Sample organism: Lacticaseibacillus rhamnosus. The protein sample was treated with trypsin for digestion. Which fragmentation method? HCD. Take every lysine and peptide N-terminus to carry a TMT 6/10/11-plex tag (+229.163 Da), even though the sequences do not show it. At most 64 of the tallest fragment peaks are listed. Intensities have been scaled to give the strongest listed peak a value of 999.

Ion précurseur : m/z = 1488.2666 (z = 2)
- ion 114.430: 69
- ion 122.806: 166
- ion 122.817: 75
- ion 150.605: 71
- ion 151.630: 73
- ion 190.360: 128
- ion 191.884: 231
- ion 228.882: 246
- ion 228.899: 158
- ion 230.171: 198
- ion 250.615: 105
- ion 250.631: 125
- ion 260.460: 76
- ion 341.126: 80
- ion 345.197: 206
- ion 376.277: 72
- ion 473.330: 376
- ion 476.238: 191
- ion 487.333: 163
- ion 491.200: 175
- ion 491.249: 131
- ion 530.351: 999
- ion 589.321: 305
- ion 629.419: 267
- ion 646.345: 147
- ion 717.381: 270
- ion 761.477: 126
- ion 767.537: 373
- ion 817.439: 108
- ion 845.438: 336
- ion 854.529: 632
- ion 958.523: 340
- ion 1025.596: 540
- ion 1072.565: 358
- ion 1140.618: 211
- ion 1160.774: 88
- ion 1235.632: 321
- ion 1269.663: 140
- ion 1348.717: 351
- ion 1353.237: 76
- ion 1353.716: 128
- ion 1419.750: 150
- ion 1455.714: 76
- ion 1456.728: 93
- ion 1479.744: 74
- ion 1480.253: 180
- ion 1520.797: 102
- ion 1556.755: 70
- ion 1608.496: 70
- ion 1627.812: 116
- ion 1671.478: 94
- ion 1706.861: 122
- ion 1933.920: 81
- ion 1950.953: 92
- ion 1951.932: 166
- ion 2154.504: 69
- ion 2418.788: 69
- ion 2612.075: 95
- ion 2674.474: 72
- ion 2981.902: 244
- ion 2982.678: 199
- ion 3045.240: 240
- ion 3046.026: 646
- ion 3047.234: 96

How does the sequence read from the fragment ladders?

Taking the precursor at m/z 1488.2666 with its charge of 2+, we get a neutral mass of 2974.519 Da.

We read the y series from the C-terminus, starting from water plus a proton (19.018):
y1 376.277: +357.259 = K(+229.16)
y2 473.330: +97.053 = P
y3 530.351: +57.021 = G
y4 629.419: +99.068 = V
y6 854.529: +225.110 = a mass that would fit P + Q
y8 1025.596: +171.067 = a mass that would fit G + N
y9 1140.618: +115.022 = possibly D
y10 1269.663: +129.045 = E
y? 1627.812: +358.149 = a gap (residues unknown)
Difference between MH+ and the last y ion: 1347.71 = a gap (residues unknown)

Reading the b ions from the N-terminus, with a proton (1.007) as the start:
b1 345.197: +344.190 = D with the terminal +229.16
b2 476.238: +131.041 = M
b3 589.321: +113.083 = L/I
b4 646.345: +57.024 = G
b5 717.381: +71.036 = A
b6 845.438: +128.057 = Q
b7 958.523: +113.085 = L/I
b8 1072.565: +114.042 = N
b9 1235.632: +163.067 = Y
b10 1348.717: +113.085 = L/I
b11 1419.750: +71.033 = A
b12 1520.797: +101.047 = T
b? 1706.861: +186.064 = a mass that would fit W, or A + D, or E + G

The steps fix DMLGAQLNYLAT<186.064>E<115.022><171.067><225.110>VGPK, where a mass stands for residues that they leave open. I and L are not distinguished.

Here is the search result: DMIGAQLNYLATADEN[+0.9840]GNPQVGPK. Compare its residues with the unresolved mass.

186.064 Da is AD, whose residues add up to 186.064.
115.022 Da is N[+0.9840], whose residues add up to 115.027.
171.067 Da is GN, whose residues add up to 171.064.
225.110 Da is PQ, whose residues add up to 225.111.
Peptide mass: 2974.511 Da (calculated).

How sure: 0.99
Assigned peaks:
- 230.171: tag ion
- 345.197: b1
- 376.277: y1
- 473.330: y2
- 476.238: b2
- 530.351: y3
- 589.321: b3
- 629.419: y4
- 646.345: b4
- 717.381: b5
- 817.439: a6
- 845.438: b6
- 854.529: y6
- 958.523: b7
- 1025.596: y8
- 1072.565: b8
- 1140.618: y9
- 1235.632: b9
- 1269.663: y10
- 1348.717: b10
- 1419.750: b11
- 1479.744: p-NH3 2+
- 1480.253: p-NH3 2+ iso1
- 1520.797: b12
- 1627.812: y14
- 1706.861: b14
- 1933.920: b16-NH3